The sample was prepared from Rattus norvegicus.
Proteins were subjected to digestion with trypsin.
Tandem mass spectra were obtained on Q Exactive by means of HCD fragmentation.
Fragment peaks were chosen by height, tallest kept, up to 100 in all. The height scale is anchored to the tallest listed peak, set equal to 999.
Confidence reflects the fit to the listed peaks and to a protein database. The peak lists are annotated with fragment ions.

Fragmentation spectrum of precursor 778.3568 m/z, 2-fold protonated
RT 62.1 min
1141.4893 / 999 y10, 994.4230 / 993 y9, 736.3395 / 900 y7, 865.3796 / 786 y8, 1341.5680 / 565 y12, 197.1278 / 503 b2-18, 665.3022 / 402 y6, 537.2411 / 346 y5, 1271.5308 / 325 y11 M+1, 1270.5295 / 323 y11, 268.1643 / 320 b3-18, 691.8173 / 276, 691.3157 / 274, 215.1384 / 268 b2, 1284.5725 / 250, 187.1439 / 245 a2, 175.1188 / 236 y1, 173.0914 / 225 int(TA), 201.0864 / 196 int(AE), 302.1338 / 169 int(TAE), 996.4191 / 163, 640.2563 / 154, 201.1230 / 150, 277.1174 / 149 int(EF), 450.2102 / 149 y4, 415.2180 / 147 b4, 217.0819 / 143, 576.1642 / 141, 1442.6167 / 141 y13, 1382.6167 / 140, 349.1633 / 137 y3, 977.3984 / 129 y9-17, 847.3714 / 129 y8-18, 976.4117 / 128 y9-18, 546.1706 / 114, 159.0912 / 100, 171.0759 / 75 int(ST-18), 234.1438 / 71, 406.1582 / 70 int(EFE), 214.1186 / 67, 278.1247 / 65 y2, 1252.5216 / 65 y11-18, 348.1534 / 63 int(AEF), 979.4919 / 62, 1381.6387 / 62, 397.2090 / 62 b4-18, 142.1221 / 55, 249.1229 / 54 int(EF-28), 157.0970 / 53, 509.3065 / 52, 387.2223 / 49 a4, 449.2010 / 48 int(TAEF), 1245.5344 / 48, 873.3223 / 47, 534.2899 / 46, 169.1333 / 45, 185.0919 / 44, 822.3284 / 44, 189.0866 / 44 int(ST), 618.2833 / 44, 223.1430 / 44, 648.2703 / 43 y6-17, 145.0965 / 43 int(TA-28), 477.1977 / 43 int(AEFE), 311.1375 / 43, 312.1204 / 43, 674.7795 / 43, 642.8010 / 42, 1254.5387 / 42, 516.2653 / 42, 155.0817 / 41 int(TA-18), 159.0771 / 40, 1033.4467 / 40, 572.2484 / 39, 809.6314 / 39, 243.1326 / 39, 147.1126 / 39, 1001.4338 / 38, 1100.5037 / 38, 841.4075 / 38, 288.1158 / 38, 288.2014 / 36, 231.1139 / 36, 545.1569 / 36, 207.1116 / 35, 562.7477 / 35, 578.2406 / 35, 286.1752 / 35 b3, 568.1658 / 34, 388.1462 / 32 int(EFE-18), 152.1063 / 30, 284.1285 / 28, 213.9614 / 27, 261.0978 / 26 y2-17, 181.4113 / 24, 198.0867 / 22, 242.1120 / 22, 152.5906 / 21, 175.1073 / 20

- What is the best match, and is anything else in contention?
  LTAEFEEAQSTACR
Confidence: 99%

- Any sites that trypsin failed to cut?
  Missed cleavages: none.

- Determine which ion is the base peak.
  m/z 1141.4893 is due to y10, that is, the last 10 residues (FEEAQSTACR), charge 1+.